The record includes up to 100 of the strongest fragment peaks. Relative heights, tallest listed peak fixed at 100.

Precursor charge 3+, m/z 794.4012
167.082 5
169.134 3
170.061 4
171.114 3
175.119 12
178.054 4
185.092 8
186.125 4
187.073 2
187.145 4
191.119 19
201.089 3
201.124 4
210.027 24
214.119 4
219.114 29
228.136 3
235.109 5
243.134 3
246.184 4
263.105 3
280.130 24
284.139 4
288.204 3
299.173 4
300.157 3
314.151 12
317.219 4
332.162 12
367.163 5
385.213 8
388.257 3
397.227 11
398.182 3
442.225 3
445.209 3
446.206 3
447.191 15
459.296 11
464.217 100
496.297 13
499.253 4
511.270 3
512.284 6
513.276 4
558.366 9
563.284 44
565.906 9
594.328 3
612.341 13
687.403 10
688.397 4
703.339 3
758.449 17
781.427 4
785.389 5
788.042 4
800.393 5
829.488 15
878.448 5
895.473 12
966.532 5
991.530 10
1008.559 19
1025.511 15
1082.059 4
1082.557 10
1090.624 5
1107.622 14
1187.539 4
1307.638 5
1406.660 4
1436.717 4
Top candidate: FALGEGIEKEESDFAAEVAAAVK
Assignment confidence: 0.99
Bond coverage: 13 of 22 | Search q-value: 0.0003 | Measured neutral mass: 2380.182 Da
Peak labels: 246.184 = y2, 317.219 = y3, 388.257 = y4, 459.296 = y5, 558.366 = y6, 687.403 = y7, 758.449 = y8, 829.488 = y9, 1307.638 = y13, 1436.717 = y14, 1025.511 = y20(2+), 1082.059 = y21(2+), 219.114 = b2, 703.339 = b13(2+), 191.119 = a2, 214.119 = internal AAA, 300.157 = internal LGE, 1082.557 = y21(2+) iso1

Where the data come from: Digestion was done with trypsin. Spectrometer: Q Exactive.